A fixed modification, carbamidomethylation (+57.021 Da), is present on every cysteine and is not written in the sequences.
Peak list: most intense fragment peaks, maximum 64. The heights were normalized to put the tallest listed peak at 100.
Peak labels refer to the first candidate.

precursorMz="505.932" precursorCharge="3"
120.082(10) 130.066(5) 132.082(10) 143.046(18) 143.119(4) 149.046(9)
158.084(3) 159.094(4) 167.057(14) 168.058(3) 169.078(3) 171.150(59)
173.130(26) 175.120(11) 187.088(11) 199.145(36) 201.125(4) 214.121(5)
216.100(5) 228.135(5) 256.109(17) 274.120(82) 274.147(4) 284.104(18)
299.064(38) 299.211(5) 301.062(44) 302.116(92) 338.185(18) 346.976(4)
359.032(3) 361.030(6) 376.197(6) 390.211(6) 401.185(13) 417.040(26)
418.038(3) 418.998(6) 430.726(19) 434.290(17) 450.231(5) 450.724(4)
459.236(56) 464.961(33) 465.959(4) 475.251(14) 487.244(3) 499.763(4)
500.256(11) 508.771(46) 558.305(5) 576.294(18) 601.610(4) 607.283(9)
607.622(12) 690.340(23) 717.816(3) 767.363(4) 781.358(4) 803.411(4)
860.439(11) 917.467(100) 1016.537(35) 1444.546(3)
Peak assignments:
159.094,W immonium
171.150,VV-CO internal
175.120,y1
199.145,VV internal
214.121,VGG internal
216.100,NT internal
228.135,LN internal
274.120,a2
284.104,b2-H2O
302.116,b2
338.185,y2
401.185,b3
430.726,y7++
450.231,y8-H2O++
450.724,y8-NH3++
459.236,y8++
499.763,y9-H2O++
500.256,b4
508.771,y9++
558.305,y10++
576.294,y4
690.340,y5
860.439,y7
917.467,y8
1016.537,y9
Best hit: N[Deamidated]WVVVGGLNTHYR - 99%
Modified residues: deamidation on N1 | Chemical formula: C69H102N20O19 | Calculated monoisotopic mass: 1514.7630 Da | Explained intensity: 63% | Backbone bonds with an ion: 9 of 12 | Source protein: Large ribosomal subunit protein uL24m (MRPL24, Q96A35) | Taxon: Homo sapiens | Measured neutral mass: 1514.774 Da

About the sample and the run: The sample derives from Homo sapiens. Proteins were proteolysed with trypsin. The experiment used HCD for fragmentation.